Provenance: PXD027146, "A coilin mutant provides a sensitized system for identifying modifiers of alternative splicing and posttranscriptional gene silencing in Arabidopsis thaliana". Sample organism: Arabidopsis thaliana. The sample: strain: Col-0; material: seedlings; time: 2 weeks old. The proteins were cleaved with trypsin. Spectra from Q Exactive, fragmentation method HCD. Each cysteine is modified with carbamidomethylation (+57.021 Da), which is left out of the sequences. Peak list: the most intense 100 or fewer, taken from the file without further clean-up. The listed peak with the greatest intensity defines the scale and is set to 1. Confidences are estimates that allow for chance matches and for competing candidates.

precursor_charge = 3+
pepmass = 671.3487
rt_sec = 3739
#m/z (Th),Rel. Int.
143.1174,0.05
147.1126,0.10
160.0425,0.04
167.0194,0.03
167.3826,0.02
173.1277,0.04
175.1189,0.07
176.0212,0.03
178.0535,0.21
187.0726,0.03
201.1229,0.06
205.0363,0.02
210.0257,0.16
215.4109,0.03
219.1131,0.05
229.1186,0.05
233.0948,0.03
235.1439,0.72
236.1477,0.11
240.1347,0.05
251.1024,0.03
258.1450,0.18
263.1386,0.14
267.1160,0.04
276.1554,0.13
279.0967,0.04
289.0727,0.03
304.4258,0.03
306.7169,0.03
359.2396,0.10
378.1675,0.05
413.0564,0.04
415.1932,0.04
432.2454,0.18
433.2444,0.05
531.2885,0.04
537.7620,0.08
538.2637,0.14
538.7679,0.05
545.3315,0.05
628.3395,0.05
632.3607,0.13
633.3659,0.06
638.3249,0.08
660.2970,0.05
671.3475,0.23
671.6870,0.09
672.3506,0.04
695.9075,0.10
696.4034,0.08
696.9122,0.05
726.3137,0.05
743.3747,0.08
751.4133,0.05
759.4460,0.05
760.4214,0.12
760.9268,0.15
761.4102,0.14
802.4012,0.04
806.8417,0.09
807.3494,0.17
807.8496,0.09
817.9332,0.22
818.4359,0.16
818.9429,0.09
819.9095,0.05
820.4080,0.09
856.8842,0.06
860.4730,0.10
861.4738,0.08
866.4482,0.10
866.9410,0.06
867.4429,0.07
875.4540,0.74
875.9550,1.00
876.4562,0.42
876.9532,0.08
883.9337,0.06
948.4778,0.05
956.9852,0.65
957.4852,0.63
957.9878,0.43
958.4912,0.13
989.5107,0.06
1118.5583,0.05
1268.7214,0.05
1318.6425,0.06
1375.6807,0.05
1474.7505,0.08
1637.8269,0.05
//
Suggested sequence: VYDDEVRKFVESLGVEK (prob. 99%)
Chemical formula: C90H142N22O30
Precursor mass error: -1.0 ppm
Matched intensity: 73%
Observed mass: 2011.024 Da
Ion assignments:
* 875.9550 = y15 2+ 13C
* 875.4540 = y15 2+
* 235.1439 = a2
* 956.9852 = y16 2+
* 957.4852 = y16 2+ 13C
* 957.9878 = y16 2+ 13C2
* 876.4562 = y15 2+ 13C2
* 671.3475 = p 3+
* 817.9332 = y14 2+
* 258.1450 = y2-H2O
* 432.2454 = y4
* 818.4359 = y14 2+ 13C
* 760.9268 = y13 2+ 13C
* 761.4102 = y7
* 263.1386 = b2
* 632.3607 = y6
* 958.4912 = y16 2+ 13C3
* 276.1554 = y2
* 760.4214 = y13 2+
* 236.1477 = a2 13C
* 695.9075 = y12 2+
* 147.1126 = y1
* 866.4482 = y15-H2O 2+
* 860.4730 = y8
* 671.6870 = p 3+ 13C
* 818.9429 = y14 2+ 13C2
* 696.4034 = y12 2+ 13C
* 876.9532 = y15 2+ 13C3
* 638.3249 = y16 3+
* 861.4738 = y8 13C
* 201.1229 = internal SL
* 633.3659 = y6 13C
* 948.4778 = y16-NH3 2+
* 378.1675 = b3
* 1637.8269 = b14
* 229.1186 = internal EV
* 545.3315 = y5
* 433.2444 = y4 13C
* 279.0967 = internal YD
* 173.1277 = internal SL-CO
* 251.1024 = internal YD-CO